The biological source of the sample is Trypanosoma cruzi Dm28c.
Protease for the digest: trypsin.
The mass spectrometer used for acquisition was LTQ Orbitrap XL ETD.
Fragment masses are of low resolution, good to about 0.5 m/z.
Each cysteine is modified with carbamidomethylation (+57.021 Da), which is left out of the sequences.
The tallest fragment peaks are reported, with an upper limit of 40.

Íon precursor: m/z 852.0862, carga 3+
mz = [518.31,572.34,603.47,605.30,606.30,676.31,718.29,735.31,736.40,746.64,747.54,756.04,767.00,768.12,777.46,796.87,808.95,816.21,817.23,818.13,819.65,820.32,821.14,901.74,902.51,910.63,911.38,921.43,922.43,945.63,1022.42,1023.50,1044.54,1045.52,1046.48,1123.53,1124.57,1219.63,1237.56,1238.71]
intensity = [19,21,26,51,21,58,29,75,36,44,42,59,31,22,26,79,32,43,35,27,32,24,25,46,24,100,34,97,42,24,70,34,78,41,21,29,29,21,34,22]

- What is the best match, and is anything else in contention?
  * AEKDQYPLVCINTTSGTASEITR (near certain, 99%)

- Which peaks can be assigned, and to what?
  y(4) (518.31); b(5) (572.34); y(5) (605.30); y(5) M+1 (606.30); y(6) (676.31); b(6)-NH3 (718.29); b(6) (735.31); b(6) M+1 (736.40); y(14)(2+) (756.04); b(13)(2+) (767.00); y(7) (777.46); y(17)(2+) (910.63); y(9) (921.43); y(9) M+1 (922.43); y(10) (1022.42); y(10) M+1 (1023.50); b(9) (1044.54); b(9) M+1 (1045.52); y(11) (1123.53); y(12) (1237.56); y(12) M+1 (1238.71)

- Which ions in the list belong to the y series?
  y4, y5, y6, y7, y9, y10, y11, y12, y14 and y17.

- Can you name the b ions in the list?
  b5, b6, b9 and b13.